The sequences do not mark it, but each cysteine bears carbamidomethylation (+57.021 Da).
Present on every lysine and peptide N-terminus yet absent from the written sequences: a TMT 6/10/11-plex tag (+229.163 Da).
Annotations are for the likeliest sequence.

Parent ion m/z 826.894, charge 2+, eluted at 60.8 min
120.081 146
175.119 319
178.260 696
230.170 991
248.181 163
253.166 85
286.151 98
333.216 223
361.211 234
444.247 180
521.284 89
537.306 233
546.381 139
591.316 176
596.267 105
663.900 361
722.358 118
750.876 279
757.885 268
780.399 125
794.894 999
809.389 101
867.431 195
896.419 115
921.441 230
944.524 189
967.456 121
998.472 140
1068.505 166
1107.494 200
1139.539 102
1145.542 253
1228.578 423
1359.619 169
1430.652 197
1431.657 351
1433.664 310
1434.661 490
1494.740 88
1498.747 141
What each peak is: 794.89 precursor-CH4SO^2 | 230.17 intact tag | 1228.58 y11-CH4SO | 175.12 y1 | 1145.54 y10 | 361.21 b1 | 333.22 a1 | 867.43 y8 | 444.25 b2-CH4SO | 591.32 b3-CH4SO | 1068.51 b8-CH4SO | 120.08 imm F | 998.47 y9 | 780.40 y7 | 967.46 b7-CH4SO | 722.36 b4-CH4SO | 896.42 b6-CH4SO | 1139.54 b9-CH4SO | 809.39 b5-CH4SO | 286.15 y2-NH3 | 521.28 y4
Top hit: MM(ox)FMSSATAFQR
Match confidence: 95%
Theoretical neutral mass: 1651.7723 Da | Bonds covered: 7 of 11 | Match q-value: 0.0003 | Stretches of unproven order: S6-T8, A9-Q11

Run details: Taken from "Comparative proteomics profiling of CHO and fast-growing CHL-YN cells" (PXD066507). This sample is of Cricetulus griseus origin. The protease used was trypsin. The fragmentation method was HCD, and the measurements were made on Orbitrap Fusion Lumos.